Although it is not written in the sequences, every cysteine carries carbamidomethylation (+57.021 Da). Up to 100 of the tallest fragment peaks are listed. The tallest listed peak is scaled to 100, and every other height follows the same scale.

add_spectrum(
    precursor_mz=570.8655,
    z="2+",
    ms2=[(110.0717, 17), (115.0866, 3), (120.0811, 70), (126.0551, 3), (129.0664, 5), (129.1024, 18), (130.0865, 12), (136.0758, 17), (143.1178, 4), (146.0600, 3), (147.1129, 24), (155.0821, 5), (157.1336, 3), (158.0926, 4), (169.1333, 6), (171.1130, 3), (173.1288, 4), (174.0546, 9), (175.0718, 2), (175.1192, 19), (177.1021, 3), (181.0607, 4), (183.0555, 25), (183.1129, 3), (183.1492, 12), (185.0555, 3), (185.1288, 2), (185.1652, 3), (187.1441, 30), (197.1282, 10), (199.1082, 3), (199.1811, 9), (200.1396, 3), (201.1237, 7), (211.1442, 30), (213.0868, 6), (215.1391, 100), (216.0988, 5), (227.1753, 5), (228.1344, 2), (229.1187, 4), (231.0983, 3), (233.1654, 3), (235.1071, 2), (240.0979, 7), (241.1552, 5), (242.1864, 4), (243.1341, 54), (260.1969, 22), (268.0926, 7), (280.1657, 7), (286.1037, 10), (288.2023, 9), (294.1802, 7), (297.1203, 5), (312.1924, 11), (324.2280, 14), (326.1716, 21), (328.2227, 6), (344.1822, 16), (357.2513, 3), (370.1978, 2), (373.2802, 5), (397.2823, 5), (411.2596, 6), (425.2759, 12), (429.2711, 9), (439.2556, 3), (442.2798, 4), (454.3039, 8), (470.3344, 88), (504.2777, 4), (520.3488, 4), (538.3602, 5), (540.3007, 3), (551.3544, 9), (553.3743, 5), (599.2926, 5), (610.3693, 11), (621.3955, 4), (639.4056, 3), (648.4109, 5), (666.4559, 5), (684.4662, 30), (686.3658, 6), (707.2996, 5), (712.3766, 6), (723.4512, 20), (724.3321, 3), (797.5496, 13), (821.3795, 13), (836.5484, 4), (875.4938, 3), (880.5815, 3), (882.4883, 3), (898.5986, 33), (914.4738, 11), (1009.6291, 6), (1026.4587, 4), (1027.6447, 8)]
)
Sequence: IETLLTPLIK (0.99)
Modified residues: none
Elemental formula: C54H97N11O15
Calculated mass: 1139.7166 Da
Explained intensity: 55%
Measured neutral mass: 1139.716 Da
Peak identities:
- 129.1024: y1-H2O
- 130.0865: y1-NH3
- 147.1129: y1
- 171.1130: internal TP-CO
- 183.1492: internal PL-CO
- 199.1082: internal TP
- 199.1811: internal LL-CO
- 211.1442: internal PL
- 213.0868: internal ET-H2O
- 215.1391: a2
- 227.1753: internal LL
- 231.0983: internal ET
- 242.1864: y2-H2O
- 243.1341: b2
- 260.1969: y2
- 294.1802: internal LTP-H2O
- 312.1924: internal LTP
- 324.2280: internal PLI
- 326.1716: b3-H2O
- 328.2227: internal TLL
- 344.1822: b3
- 373.2802: y3
- 425.2759: internal LLTP
- 429.2711: internal TLLT
- 439.2556: b4-H2O
- 470.3344: y4
- 553.3743: y5-H2O
- 666.4559: y6-H2O
- 684.4662: y6
- 797.5496: y7
- 880.5815: y8-H2O
- 898.5986: y8
- 1009.6291: y9-H2O
- 1027.6447: y9

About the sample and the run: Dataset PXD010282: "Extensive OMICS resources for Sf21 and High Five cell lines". The study covers Spodoptera frugiperda and Trichoplusia ni. The peptides come from proteins digested with trypsin. Charge deconvolution was applied to those fragments whose charge was readable.